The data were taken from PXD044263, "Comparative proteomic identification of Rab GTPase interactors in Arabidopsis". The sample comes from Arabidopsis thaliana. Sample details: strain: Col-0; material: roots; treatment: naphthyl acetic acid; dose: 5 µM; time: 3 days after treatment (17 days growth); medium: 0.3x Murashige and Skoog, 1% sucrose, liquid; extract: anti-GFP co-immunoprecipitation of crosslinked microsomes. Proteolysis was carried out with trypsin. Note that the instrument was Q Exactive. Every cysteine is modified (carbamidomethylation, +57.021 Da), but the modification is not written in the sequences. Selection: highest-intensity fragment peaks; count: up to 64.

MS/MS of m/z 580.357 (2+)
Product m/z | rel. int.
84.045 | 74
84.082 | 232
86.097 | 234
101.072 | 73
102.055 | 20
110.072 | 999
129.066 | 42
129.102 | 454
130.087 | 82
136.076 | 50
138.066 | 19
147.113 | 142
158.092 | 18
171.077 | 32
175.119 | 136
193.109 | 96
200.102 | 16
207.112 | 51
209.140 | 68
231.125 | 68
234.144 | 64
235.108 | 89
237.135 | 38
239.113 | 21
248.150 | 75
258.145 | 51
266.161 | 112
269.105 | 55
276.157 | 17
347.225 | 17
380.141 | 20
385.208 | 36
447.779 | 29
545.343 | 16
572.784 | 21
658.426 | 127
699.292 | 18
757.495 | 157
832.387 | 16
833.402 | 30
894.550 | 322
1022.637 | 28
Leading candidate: HKHVISGILR [0.99]
Formula: C52H90N18O12
Theoretical neutral mass: 1158.6986 Da
Intensity explained: 63%
Cleavages seen: 6 of 9
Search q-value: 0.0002
Neutral mass: 1158.699 Da
Peak identities: K-NH3 immonium at 84.082, L/I immonium at 86.097, H immonium at 110.072, y1-NH3 at 158.092, y1 at 175.119, int HV-CO at 209.140, int HV at 237.135, b2-H2O at 248.150, int ISG at 258.145, b2 at 266.161, b3-H2O at 385.208, y8(2+) at 447.779, y5 at 545.343, y6 at 658.426, y7 at 757.495, y8 at 894.550, y9 at 1022.637